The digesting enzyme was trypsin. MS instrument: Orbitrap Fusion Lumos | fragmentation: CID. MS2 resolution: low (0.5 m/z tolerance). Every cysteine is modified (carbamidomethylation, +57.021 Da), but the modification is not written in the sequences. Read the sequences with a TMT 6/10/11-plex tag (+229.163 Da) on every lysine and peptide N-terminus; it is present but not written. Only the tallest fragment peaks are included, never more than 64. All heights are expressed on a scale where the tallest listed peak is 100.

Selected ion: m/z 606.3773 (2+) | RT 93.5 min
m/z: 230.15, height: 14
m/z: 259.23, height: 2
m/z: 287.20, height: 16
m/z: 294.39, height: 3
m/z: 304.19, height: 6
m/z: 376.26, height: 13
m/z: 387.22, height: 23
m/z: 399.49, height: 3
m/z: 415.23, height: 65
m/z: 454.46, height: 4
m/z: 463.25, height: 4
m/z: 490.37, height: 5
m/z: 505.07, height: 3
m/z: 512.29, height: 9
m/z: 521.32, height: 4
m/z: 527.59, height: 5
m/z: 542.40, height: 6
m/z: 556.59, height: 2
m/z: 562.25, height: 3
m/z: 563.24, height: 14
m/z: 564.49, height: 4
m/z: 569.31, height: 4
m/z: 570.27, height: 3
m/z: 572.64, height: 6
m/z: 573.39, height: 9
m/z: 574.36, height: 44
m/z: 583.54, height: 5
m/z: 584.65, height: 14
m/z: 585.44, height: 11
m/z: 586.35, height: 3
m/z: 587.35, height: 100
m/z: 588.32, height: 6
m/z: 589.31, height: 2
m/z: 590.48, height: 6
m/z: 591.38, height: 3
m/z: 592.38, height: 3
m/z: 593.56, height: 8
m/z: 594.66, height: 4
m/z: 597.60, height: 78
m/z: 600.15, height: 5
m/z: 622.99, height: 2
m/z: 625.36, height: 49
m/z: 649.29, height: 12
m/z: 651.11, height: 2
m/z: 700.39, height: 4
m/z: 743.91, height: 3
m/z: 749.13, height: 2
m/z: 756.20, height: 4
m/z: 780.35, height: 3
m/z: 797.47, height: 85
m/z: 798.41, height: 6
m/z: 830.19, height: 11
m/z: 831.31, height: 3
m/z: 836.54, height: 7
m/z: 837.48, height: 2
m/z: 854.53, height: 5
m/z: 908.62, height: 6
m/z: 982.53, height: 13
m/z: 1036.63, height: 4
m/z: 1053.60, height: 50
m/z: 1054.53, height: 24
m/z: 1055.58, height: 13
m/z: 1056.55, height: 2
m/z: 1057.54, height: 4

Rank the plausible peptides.
GQPIPNK
Confidence in the match: confident

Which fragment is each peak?
a1 259.23
b1 287.20
y1 376.26
a2 387.22
b2 415.23
y6++ 463.25
y2 490.37
b3 512.29
y3-H2O 569.31
y3 587.35
y3 isotope 588.32
precursor-H2O++ 597.60
b4 625.36
y4 700.39
y5 797.47
y5 isotope 798.41
b6 836.54
b6 isotope 837.48
y6-NH3 908.62

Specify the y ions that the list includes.
y1, y2, y3, y4, y5 and y6.

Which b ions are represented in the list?
b1, b2, b3, b4 and b6.